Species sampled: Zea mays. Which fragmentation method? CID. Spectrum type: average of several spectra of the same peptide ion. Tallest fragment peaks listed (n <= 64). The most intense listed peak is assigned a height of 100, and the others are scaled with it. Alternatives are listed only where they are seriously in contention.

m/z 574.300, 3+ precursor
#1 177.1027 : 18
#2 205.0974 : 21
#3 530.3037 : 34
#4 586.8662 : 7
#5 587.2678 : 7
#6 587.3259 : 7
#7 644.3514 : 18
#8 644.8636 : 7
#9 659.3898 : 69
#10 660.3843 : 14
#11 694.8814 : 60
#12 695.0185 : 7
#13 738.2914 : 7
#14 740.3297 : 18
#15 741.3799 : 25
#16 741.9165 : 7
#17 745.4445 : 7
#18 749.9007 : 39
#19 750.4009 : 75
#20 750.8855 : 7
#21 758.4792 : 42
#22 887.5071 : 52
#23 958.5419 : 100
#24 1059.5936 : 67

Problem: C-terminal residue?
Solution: Residue: arginine (R).

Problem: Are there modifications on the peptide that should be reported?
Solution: None to report.

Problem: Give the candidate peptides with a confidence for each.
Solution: GFQTDITAEVNEIKR - almost certain

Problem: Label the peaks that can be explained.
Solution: {"a2": 177.1027, "b2": 205.0974, "y9^2": 530.3037, "y11^2": 644.3514, "y11^2 M+1": 644.8636, "y5": 659.3898, "y5 M+1": 660.3843, "y12^2": 694.8814, "y13-18^2": 749.9007, "y13-17^2": 750.4009, "y7": 887.5071, "y8": 958.5419, "y9": 1059.5936}

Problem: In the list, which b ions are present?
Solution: b2.

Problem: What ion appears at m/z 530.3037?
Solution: m/z 530.3037 is y9^2: the last 9 residues (TAEVNEIKR), charge 2+.